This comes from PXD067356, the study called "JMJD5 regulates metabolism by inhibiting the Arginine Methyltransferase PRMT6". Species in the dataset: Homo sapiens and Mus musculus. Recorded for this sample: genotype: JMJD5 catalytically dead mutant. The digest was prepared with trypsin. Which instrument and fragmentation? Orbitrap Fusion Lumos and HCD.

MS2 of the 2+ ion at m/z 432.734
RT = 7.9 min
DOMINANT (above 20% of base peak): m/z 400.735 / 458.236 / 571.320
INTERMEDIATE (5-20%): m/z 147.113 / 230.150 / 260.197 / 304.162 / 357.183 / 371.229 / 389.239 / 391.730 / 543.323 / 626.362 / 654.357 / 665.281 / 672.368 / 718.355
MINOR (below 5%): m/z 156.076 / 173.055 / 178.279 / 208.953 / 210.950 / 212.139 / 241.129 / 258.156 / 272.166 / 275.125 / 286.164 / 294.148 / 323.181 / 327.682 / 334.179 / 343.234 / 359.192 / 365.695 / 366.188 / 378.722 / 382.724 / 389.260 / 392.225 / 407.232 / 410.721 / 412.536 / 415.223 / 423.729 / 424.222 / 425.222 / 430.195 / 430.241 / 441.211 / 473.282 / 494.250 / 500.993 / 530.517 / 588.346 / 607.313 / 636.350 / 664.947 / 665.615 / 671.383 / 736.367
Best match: TRAELM(+15.99)K
Assignment confidence: 90%
Other candidates: none found
Elemental formula: C35H65N11O12S | Share of listed intensity explained: 61% | Backbone bonds with an ion: 4 of 6 | Measured neutral mass: 863.453 Da | Residues whose order the peaks leave open: T1-R2, A3-E4
Fragment annotation:
147.113,y1
294.148,y2
407.232,y3
607.313,y5
304.162,y5^2+
258.156,b2
458.236,b4
571.320,b5
286.164,b5^2+
718.355,b6
230.150,y2-CH4SO
343.234,y3-CH4SO
241.129,b2-NH3
441.211,b4-NH3
654.357,b6-CH4SO
430.241,a4
543.323,a5
400.735,precursor-CH4SO^2+
423.729,precursor-H2O^2+
424.222,precursor-NH3^2+